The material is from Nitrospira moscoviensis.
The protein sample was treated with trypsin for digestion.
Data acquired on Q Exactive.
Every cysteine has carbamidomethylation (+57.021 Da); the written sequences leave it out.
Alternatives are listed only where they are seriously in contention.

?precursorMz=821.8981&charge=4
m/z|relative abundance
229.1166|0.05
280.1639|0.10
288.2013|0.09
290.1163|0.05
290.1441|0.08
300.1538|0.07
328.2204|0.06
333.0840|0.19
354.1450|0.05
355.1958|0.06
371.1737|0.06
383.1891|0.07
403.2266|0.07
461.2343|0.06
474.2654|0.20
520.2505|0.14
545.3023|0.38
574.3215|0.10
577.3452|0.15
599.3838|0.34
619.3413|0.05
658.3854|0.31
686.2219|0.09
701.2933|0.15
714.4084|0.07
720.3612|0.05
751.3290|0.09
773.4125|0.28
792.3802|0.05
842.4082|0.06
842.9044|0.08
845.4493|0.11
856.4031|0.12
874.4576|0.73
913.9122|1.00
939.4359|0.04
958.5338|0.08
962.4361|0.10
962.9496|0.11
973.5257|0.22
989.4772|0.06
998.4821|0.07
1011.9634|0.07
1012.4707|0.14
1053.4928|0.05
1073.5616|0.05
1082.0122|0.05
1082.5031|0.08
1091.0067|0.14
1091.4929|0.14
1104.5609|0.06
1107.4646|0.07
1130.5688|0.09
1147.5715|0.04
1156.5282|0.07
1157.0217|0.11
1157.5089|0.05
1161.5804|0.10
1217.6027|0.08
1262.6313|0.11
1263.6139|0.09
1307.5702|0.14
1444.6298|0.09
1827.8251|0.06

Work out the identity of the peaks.
229.1166 internal ID | 290.1163 internal TGM | 290.1441 y2 | 300.1538 internal DIA | 355.1958 internal PVTG | 383.1891 internal GPID | 403.2266 y3 | 474.2654 y4 | 545.3023 y5 | 658.3854 y6 | 701.2933 b6 | 751.3290 b13^2+ | 773.4125 y7 | 856.4031 b15^2+ | 874.4576 y8 | 913.9122 b16^2+ | 962.4361 b17^2+ | 973.5257 y9 | 1011.9634 b18^2+ | 1012.4707 b18^2+ isotope | 1053.4928 b19-18^2+ | 1082.0122 b20-18^2+ | 1082.5031 b20-17^2+ | 1091.0067 b20^2+ | 1104.5609 y10 | 1107.4646 b9 | 1130.5688 y22-17^2+ | 1156.5282 b21^2+ | 1157.0217 b21^2+ isotope | 1161.5804 y11 | 1262.6313 y12 | 1307.5702 b11 | 1444.6298 b12

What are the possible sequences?
  AGRDWDCFVTVHGPIDPVTGMVTDIAALDR (99%)

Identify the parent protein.
6-carboxy-5,6,7,8-tetrahydropterin synthase (NITMOv2_4338, A0A0K2GIL9), residues 158 to 187.

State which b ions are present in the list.
b6, b9, b11, b12, b13, b15, b16, b17, b18, b20 and b21.

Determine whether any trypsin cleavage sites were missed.
n = 1; after R3.